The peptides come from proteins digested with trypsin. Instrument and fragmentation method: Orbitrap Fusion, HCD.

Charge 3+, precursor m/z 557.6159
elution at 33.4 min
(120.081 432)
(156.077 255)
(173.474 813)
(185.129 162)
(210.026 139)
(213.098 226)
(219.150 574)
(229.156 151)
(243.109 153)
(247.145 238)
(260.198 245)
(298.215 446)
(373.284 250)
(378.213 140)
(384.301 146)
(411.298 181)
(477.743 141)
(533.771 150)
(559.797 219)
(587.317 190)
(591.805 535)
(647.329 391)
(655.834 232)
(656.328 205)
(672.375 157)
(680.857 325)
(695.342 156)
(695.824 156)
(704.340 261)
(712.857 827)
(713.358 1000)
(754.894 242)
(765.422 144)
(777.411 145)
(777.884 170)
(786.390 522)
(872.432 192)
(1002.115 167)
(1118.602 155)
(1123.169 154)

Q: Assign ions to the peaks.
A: 156.077 y(1) +H | 213.098 y(2) +G | 477.743 y(8)^2 | 591.805 y(10)^2 +VE | 655.834 y(11)^2 +Q | 712.857 y(12)^2 +N | 786.390 y(13)^2 +F | 247.145 b(2) +VF | 1118.602 y(10)-CH4SO | 647.329 y(11)-NH3^2 | 680.857 y(12)-CH4SO^2 | 704.340 y(12)-NH3^2 | 777.884 y(13)-NH3^2 | 219.150 a(2) | 243.109 internal NQ | 120.081 imm F | 713.358 y(12)^2 M+1

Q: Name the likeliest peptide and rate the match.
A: VFNQVEIRPEM[Oxidation]VGH - confident

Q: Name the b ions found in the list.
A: b2.

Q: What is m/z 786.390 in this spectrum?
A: mz=786.390; ion=y(13)^2; description=the last 13 residues (FNQVEIRPEMVGH), charge 2+

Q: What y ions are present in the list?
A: y1, y2, y8, y10, y11, y12 and y13.